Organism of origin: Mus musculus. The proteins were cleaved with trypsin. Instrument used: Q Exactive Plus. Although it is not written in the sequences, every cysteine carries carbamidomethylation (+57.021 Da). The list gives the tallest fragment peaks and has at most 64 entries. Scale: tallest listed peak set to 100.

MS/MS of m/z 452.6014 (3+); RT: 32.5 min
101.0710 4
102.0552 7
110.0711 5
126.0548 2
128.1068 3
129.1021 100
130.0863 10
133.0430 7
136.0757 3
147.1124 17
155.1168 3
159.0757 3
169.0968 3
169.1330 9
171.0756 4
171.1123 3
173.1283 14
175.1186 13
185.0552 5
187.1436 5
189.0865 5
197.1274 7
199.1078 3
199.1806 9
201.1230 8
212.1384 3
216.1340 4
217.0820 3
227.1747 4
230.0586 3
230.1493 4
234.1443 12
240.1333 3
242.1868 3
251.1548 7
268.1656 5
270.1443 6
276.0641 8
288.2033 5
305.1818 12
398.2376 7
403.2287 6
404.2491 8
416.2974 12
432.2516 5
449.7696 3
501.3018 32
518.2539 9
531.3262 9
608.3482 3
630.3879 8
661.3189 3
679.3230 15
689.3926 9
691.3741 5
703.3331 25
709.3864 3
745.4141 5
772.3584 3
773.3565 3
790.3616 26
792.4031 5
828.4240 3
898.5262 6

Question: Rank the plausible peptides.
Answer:
* ESLKPATKPVASK (99%)

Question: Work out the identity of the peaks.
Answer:
ion	m/z
a1	102.0552
y1-H2O	129.1021
y1-NH3	130.0863
y1	147.1124
a2	189.0865
y2-H2O	216.1340
b2	217.0820
y2	234.1443
y5^2	251.1548
int(PVA)	268.1656
int(PAT)	270.1443
y3	305.1818
int(KPAT)	398.2376
y4	404.2491
y9^2	449.7696
y5	501.3018
b7-H2O	709.3864
y9	898.5262

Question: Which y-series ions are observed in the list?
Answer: y1, y2, y3, y4, y5 and y9.

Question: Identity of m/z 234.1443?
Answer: The ion y2 gives the peak at m/z 234.1443; it corresponds to the last 2 residues (SK), charge 1+.